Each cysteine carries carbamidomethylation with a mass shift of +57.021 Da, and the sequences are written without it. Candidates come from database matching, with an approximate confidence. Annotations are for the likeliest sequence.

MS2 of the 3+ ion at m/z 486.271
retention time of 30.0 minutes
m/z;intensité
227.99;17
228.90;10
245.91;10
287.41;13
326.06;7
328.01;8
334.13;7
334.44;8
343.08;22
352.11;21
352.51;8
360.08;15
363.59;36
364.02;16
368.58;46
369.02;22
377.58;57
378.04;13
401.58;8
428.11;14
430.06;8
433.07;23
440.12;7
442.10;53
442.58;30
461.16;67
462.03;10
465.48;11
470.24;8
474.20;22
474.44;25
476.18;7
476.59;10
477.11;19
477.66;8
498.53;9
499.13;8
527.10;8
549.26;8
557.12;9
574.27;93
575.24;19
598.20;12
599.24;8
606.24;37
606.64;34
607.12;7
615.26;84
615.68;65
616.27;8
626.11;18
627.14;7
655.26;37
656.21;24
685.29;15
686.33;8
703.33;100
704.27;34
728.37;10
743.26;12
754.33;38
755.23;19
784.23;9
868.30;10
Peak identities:
* 360.08 = y3 +NVK
* 461.16 = y4 +T
* 574.27 = y5 +L
* 703.33 = y6 +E
* 352.11 = y6^2
* 401.58 = y7^2 +V
* 430.06 = y8^2 +G
* 615.26 = y12^2
* 440.12 = b4
* 598.20 = b6 +GT
* 655.26 = b7 +G
* 328.01 = b7^2
* 754.33 = b8 +V
* 377.58 = b8^2
* 442.10 = b9^2 +E
* 549.26 = b11^2 +LT
* 606.24 = b12^2 +N
* 343.08 = y3-NH3
* 685.29 = y6-H2O
* 462.03 = y4 M+1
* 575.24 = y5 M+1
* 704.27 = y6 M+1
* 755.23 = b8 M+1
Suggested sequence: VKPDGTGVELTNVK
Conf.: 99%
Modifications: none; Molecular formula: C63H109N17O22; Share of listed intensity explained: 54%; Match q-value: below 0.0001; Neutral mass: 1455.791 Da

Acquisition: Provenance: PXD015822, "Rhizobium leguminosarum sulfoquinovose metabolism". Source species: Rhizobium cf. leguminosarum. Conditions of this sample: material: whole cell lysate; treatment: sulfoquinovose. The enzyme used for digestion was trypsin. Peptides were fragmented with CID and the spectra were recorded on LTQ Orbitrap Elite. Fragment masses are of low resolution, good to about 0.5 m/z.